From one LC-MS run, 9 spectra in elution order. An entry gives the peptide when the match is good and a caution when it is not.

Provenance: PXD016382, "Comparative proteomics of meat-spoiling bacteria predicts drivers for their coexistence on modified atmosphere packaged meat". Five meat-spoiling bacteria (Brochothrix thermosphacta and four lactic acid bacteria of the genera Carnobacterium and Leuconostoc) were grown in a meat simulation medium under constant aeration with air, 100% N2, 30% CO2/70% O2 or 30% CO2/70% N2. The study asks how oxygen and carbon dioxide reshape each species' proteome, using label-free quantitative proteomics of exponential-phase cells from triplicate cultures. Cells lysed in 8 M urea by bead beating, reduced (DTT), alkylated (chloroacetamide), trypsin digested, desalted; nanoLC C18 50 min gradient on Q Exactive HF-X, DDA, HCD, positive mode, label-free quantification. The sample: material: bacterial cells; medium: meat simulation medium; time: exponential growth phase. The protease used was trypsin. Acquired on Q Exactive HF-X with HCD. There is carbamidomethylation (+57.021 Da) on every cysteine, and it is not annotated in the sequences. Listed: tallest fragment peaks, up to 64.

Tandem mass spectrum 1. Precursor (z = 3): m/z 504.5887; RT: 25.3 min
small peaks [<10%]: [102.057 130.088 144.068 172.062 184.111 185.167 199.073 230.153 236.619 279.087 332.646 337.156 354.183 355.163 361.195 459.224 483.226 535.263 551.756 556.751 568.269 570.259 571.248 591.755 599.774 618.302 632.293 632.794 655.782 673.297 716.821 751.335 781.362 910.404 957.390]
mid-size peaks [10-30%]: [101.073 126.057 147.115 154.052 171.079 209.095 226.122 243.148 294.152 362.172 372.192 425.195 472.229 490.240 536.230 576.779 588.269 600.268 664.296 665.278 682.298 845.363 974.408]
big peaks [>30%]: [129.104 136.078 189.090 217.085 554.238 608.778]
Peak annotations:
m/z 147.115: y1 +K
m/z 535.263: y4 +DCL
m/z 664.296: y5 +E
m/z 332.646: y5 2+
m/z 459.224: b4
m/z 129.104: y1-H2O
m/z 130.088: y1-NH3
m/z 101.073: a1
m/z 102.057: E immonium
Match: QDSKKM(ox)LEDCLK picked at isotope +1 (possible, 45%)

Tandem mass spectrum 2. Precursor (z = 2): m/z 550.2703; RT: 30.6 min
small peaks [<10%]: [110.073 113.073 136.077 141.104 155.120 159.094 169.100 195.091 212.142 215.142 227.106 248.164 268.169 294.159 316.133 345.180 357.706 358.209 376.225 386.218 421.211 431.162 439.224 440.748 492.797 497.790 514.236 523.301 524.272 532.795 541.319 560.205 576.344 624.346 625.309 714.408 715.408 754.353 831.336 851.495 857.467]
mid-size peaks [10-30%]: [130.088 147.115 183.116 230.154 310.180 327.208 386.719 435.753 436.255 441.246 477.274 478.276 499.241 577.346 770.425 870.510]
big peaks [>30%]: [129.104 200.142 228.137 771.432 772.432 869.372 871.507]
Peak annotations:
m/z 147.115: y1 +K
m/z 310.180: y2 +Y
m/z 439.224: y3 +E
m/z 625.309: y4 +W
m/z 754.353: y5 +E
m/z 869.372: y6 +D
m/z 499.241: y7 2+ +K
m/z 230.154: b2 +TK
m/z 345.180: b3 +D
m/z 129.104: y1-H2O
m/z 130.088: y1-NH3
m/z 421.211: y3-H2O
m/z 212.142: b2-H2O
m/z 431.162: internal-DEW
m/z 560.205: internal-DEWE
m/z 136.077: Y immonium
m/z 159.094: W immonium
Match: TKDEWEYK picked at isotope +1 (confident, 99%)
Elemental formula: C50H71N11O17 | Calculated monoisotopic mass: 1097.5029 Da | Protein's organism: Carnobacterium maltaromaticum

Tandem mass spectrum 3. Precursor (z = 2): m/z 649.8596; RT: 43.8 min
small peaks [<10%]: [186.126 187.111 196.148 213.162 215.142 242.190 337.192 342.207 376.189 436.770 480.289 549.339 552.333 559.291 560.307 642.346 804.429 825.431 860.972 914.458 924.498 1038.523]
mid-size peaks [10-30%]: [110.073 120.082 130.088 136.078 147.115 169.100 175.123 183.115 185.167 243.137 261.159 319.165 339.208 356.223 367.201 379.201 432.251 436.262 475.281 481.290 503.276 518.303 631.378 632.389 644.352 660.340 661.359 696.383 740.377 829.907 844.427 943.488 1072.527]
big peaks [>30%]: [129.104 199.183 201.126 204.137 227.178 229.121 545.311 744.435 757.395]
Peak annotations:
m/z 175.123: y1 +R
m/z 545.311: y5
m/z 660.340: y6 +N(deam)
m/z 757.395: y7 +P
m/z 379.201: y7 2+
m/z 844.427: y8 +S
m/z 943.488: y9 +V
m/z 227.178: b2 +II
m/z 356.223: b3 +E
m/z 199.183: a2
m/z 342.207: internal-IEV
Match: IIEVSPN(deam)GVVDR (possible, 40%)

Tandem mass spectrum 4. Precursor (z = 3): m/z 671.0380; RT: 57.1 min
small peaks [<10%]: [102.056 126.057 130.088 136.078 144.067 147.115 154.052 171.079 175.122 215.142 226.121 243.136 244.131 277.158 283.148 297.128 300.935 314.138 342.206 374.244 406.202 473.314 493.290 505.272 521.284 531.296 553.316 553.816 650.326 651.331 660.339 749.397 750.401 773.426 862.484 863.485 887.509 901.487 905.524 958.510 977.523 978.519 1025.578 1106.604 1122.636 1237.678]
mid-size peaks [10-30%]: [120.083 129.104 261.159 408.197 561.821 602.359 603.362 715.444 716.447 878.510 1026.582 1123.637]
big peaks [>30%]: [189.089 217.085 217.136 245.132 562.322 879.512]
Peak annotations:
m/z 175.122: y1 +R
m/z 531.296: y4 +NLE
m/z 660.339: y5 +E
m/z 773.426: y6 +L
m/z 901.487: y8 +GA
m/z 958.510: y9 +G
m/z 905.524: b8
m/z 1237.678: b12
m/z 887.509: b8-H2O
m/z 102.056: E immonium
m/z 120.083: F immonium
Match: KLLTQSFSFGGALENLER picked at isotope +1 (probable, 90%)
Elemental formula: C90H144N24O28 | Calculated monoisotopic mass: 2009.0582 Da | Protein's organism: Carnobacterium maltaromaticum

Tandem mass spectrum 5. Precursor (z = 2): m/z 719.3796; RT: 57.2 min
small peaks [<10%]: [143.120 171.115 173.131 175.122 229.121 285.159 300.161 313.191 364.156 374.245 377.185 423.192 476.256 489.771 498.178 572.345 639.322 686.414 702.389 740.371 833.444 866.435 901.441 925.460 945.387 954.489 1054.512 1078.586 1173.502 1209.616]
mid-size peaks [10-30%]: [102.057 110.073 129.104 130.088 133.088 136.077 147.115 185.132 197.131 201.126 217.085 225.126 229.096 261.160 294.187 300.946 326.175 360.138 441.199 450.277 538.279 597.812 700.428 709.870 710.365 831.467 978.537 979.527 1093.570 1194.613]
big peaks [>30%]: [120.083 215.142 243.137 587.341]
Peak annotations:
m/z 147.115: y1 +K
m/z 294.187: y2 +F
m/z 450.277: y4 +GV
m/z 587.341: y5 +H
m/z 700.428: y6 +L
m/z 831.467: y7 +M
m/z 978.537: y8 +F
m/z 489.771: y8 2+
m/z 1093.570: y9 +D
m/z 1194.613: y10 +T
m/z 597.812: y10 2+
m/z 243.137: b2 +EL
m/z 129.104: y1-H2O
m/z 130.088: y1-NH3
m/z 538.279: y9-H2O 2+
m/z 225.126: b2-H2O
m/z 326.175: b3-H2O
m/z 441.199: b4-H2O
m/z 102.057: a1
m/z 215.142: a2
m/z 709.870: precursor-H2O 2+
m/z 710.365: precursor-NH3 2+
m/z 217.085: internal-TD
m/z 364.156: internal-TDF
m/z 110.073: H immonium
m/z 120.083: F immonium
Match: ELTDFMLHGVFK picked at isotope +1 (confident, 99%)
Elemental formula: C67H101N15O18S | Calculated monoisotopic mass: 1435.7170 Da | Protein's organism: Carnobacterium maltaromaticum

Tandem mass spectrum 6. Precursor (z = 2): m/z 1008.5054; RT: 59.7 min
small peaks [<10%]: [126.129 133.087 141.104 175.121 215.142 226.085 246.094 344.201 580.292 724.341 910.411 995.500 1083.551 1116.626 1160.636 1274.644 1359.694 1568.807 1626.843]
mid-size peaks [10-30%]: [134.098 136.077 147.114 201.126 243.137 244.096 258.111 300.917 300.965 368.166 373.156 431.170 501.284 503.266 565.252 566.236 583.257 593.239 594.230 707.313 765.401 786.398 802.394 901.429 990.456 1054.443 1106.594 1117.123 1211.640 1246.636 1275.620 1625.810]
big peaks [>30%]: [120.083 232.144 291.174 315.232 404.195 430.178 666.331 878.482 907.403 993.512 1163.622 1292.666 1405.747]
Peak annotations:
m/z 175.121: y1 +R
m/z 232.144: y2 +G
m/z 404.195: y4 +GD
m/z 503.266: y5 +V
m/z 666.331: y6 +Y
m/z 765.401: y7 +V
m/z 878.482: y8 +L
m/z 993.512: y9 +N(deam)
m/z 1106.594: y10 +I
m/z 1163.622: y11 +G
m/z 1292.666: y12 +E
m/z 1405.747: y13 +L
m/z 1568.807: y14 +Y
m/z 244.096: b2 +EN
m/z 724.341: b6
m/z 910.411: b8 +EG
m/z 1274.644: y12-H2O
m/z 226.085: b2-H2O
m/z 373.156: b3-H2O
m/z 430.178: b4-H2O
m/z 593.239: b5-H2O
m/z 594.230: b5-NH3
m/z 707.313: b6-NH3
m/z 215.142: internal-LE-CO
m/z 243.137: internal-LE
m/z 368.166: internal-FGY
m/z 120.083: F immonium
m/z 136.077: Y immonium
Match: ENFGYLEGIN(deam)LVYVGDGR (confident, 99%)
Elemental formula: C91H134N22O30 | Calculated monoisotopic mass: 2014.9636 Da | Protein's organism: Carnobacterium maltaromaticum

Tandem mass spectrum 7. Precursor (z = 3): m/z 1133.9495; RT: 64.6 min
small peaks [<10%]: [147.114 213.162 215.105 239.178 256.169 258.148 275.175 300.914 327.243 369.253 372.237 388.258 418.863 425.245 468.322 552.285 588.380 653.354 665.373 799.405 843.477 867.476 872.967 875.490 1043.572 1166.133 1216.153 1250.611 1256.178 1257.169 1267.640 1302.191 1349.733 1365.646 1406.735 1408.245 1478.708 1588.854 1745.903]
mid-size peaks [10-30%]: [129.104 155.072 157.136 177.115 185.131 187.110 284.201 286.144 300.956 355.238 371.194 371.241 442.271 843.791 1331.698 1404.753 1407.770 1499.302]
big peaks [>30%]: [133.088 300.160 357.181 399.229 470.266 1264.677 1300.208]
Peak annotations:
m/z 147.114: y1 +K
m/z 275.175: y2 +Q
m/z 388.258: y3 +I
m/z 588.380: y5 +SL
m/z 875.490: y8 +TGE
m/z 1331.698: y12
m/z 1588.854: y14 +EK
m/z 872.967: y16 2+ +GV
m/z 1043.572: y19 2+ +DLL
m/z 1216.153: y22 2+ +TML
m/z 1264.677: y23 2+ +P
m/z 1300.208: y24 2+ +A
m/z 1349.733: y25 2+ +V
m/z 1499.302: y28 2+ +LAD
m/z 129.104: y1-H2O
m/z 258.148: y2-NH3
m/z 1256.178: y23-NH3 2+
m/z 284.201: internal-LLG
m/z 286.144: internal-ADV
m/z 300.160: internal-LAD
m/z 355.238: internal-LIQ
m/z 357.181: internal-ADVA
m/z 399.229: internal-LADV
m/z 442.271: internal-SLIQ
Match: EGGRLADVAPTMLDLLGVEKPVEMTGESLIQK picked at isotope +3 (probable, 90%)
Elemental formula: C147H250N38O49S2 | Calculated monoisotopic mass: 3395.7680 Da | Protein's organism: Carnobacterium maltaromaticum

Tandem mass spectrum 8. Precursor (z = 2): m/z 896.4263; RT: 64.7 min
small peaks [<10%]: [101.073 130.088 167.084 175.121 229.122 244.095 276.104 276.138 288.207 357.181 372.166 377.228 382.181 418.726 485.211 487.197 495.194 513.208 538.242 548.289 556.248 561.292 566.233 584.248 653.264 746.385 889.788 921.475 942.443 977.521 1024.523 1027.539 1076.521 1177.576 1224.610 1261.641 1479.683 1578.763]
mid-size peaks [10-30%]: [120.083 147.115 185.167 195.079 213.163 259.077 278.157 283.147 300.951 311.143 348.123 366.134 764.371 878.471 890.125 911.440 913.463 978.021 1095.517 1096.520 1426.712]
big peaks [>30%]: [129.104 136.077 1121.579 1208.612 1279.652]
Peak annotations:
m/z 175.121: y1 +R
m/z 288.207: y2 +L
m/z 548.289: y4 +ME
m/z 764.371: y6 +SE
m/z 911.440: y7 +F
m/z 1024.523: y8 +L
m/z 1121.579: y9 +P
m/z 561.292: y9 2+
m/z 1208.612: y10 +S
m/z 1279.652: y11 +A
m/z 1426.712: y12 +F
m/z 366.134: b3 +N(deam)SY
m/z 513.208: b4 +F
m/z 584.248: b5 +A
m/z 1261.641: y11-H2O
m/z 348.123: b3-H2O
m/z 495.194: b4-H2O
m/z 566.233: b5-H2O
m/z 653.264: b6-H2O
m/z 485.211: a4
m/z 556.248: a5
m/z 283.147: internal-YF-CO
m/z 311.143: internal-YF
m/z 382.181: internal-YFA
m/z 120.083: F immonium
m/z 136.077: Y immonium
Match: N(deam)SYFASPLFSEMELR (confident, 98%)
Elemental formula: C81H118N18O26S | Calculated monoisotopic mass: 1790.8185 Da | Protein's organism: Carnobacterium maltaromaticum

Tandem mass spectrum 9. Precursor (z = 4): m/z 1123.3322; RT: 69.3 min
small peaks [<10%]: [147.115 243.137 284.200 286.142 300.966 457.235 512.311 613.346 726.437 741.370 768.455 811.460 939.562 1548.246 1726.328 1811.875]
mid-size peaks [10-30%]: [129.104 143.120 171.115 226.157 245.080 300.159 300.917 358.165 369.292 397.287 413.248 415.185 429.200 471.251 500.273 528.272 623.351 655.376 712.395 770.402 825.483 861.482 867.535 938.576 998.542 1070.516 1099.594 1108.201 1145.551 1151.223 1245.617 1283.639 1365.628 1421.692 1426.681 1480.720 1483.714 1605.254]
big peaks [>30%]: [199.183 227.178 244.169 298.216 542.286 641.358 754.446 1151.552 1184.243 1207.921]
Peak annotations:
m/z 147.115: y1 +K
m/z 244.169: y2 +P
m/z 861.482: y9
m/z 998.542: y10 +H
m/z 1099.594: y11 +T
m/z 1480.720: y14 +SYM
m/z 1426.681: y25 2+
m/z 1605.254: y28 2+ +DEI
m/z 1070.516: y28 3+
m/z 1108.201: y29 3+ +I
m/z 1726.328: y30 2+ +E
m/z 1151.223: y30 3+
m/z 1184.243: y31 3+ +V
m/z 1207.921: y32 3+ +A
m/z 1245.617: y33 3+ +L
m/z 227.178: b2 +LI
m/z 298.216: b3 +A
m/z 397.287: b4 +V
m/z 512.311: b5 +D
m/z 641.358: b6 +E
m/z 754.446: b7 +L
m/z 867.535: b8 +L
m/z 938.576: b9 +A
m/z 129.104: y1-H2O
m/z 226.157: y2-H2O
m/z 655.376: y7-H2O
m/z 1145.551: y21-NH3 2+
m/z 623.351: b6-H2O
m/z 199.183: a2
m/z 369.292: a4
m/z 143.120: internal-AV-CO
m/z 171.115: internal-AV
m/z 243.137: internal-EL
m/z 245.080: internal-DE
m/z 284.200: internal-IAV
m/z 286.142: internal-AVD
m/z 300.159: internal-AVE
m/z 358.165: internal-DEL
m/z 415.185: internal-AVDE
m/z 457.235: internal-VDEL
m/z 471.251: internal-DELL
m/z 1151.552: y30 3+ isotope
Match: LIAVDELLAVEIDEICQQEELEKDVISYMTHTSGTTGIPK picked at isotope +2 (probable, 85%)
Elemental formula: C195H319N47O69S2 | Calculated monoisotopic mass: 4487.2339 Da | Protein's organism: Carnobacterium maltaromaticum